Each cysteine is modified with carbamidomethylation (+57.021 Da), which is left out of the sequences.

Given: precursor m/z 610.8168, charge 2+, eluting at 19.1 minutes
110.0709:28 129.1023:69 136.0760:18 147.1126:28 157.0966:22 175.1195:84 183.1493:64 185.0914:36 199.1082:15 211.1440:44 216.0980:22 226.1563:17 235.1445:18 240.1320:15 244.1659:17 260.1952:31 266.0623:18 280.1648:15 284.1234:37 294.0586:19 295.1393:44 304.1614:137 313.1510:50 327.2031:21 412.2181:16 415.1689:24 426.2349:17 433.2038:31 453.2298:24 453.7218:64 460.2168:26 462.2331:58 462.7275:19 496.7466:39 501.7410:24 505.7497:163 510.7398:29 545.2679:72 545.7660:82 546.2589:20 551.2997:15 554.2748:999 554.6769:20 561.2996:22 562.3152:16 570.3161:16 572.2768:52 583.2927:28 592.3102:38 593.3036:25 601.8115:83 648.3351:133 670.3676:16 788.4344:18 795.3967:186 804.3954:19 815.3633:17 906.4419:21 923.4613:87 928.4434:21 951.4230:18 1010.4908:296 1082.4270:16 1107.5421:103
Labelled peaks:
175.1195 → y1
304.1614 → y2
433.2038 → y3
561.2996 → y4
648.3351 → y5
795.3967 → y6
923.4613 → y7
462.2331 → y7²⁺
1010.4908 → y8
505.7497 → y8²⁺
1107.5421 → y9
554.2748 → y9²⁺
211.1440 → b2
426.2349 → b4
788.4344 → b7
453.2298 → y7-H2O²⁺
453.7218 → y7-NH3²⁺
496.7466 → y8-H2O²⁺
545.2679 → y9-H2O²⁺
545.7660 → y9-NH3²⁺
280.1648 → b3-H2O
183.1493 → a2
601.8115 → precursor-H2O²⁺
157.0966 → int PS-CO
185.0914 → int PS
216.0980 → int SQ
295.1393 → int PSQ-H2O
313.1510 → int PSQ
460.2168 → int PSQF
Ranking:
* IPSQFSKEER (prob. 99%)
PTMs: none
Formula: C53H85N15O18
Precursor error: -0.5 ppm
Bond coverage: 9 of 9
Order not fixed by the main ion series: none

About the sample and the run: Experimental condition: run type: standard. Fragmentation by HCD. The sample consists of synthetic peptides.